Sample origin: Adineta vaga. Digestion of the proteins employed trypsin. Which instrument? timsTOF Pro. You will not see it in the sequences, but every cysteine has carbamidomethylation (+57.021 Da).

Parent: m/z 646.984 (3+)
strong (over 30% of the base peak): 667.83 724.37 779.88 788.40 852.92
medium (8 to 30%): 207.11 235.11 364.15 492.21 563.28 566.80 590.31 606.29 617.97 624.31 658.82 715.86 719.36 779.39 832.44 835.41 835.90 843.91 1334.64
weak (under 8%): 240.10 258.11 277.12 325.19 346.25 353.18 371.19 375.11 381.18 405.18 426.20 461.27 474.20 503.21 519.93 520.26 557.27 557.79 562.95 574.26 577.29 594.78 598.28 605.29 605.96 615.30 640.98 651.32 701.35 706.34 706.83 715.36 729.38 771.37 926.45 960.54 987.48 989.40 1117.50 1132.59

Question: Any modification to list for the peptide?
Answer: Negative.

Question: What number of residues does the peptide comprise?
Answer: 17 amino acid residues.

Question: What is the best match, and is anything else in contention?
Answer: SFEQISDGDKLEEDKAK
Confidence in the match: very high

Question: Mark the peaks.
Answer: 207.11 a(2), 235.11 b(2), 240.10 internal EQ-H2O, 258.11 internal EQ, 277.12 internal FE, 346.25 y(3), 353.18 internal EQI-H2O, 364.15 b(3), 371.19 internal EQI, 375.11 internal SDGD, 405.18 internal FEQ, 461.27 y(4), 474.20 b(4)-H2O, 492.21 b(4), 557.79 y(10)-H2O++, 566.80 y(10)++, 590.31 y(5), 605.29 b(5), 615.30 y(11)-H2O++, 617.97 y(16)+++, 624.31 y(11)++, 640.98 prec-H2O+++, 658.82 y(12)-H2O++, 667.83 y(12)++, 701.35 y(6)-H2O, 715.36 y(13)-H2O++, 715.86 y(13)-NH3++, 719.36 y(6), 724.37 y(13)++, 779.39 y(14)-H2O++, 779.88 y(14)-NH3++, 788.40 y(14)++, 832.44 y(7), 843.91 y(15)-H2O++, 852.92 y(15)++, 926.45 y(16)++, 960.54 y(8), 1132.59 y(10), 1334.64 y(12)